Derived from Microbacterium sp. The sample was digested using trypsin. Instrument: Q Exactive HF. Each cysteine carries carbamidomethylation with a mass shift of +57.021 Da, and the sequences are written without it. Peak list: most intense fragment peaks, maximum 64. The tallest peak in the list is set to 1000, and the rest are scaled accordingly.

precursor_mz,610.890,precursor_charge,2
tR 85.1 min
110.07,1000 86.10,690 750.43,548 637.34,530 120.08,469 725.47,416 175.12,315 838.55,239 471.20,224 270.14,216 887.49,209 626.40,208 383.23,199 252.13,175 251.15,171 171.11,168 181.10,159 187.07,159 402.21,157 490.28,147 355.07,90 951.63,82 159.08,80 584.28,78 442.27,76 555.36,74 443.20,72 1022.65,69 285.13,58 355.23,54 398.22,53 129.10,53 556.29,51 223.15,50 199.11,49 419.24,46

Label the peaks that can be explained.
- immonium L/I, 86.10
- a2, 171.11
- y1, 175.12
- b2-H2O, 181.10
- b2, 199.11
- b3-H2O, 252.13
- b3, 270.14
- a4, 355.23
- b4, 383.23
- y4, 442.27
- y5, 555.36
- y6, 626.40
- y7, 725.47
- y8, 838.55
- y9, 951.63
- y10, 1022.65

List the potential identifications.
PTALLVALAVPR, 0.99

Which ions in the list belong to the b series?
b2, b3 and b4.

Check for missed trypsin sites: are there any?
No.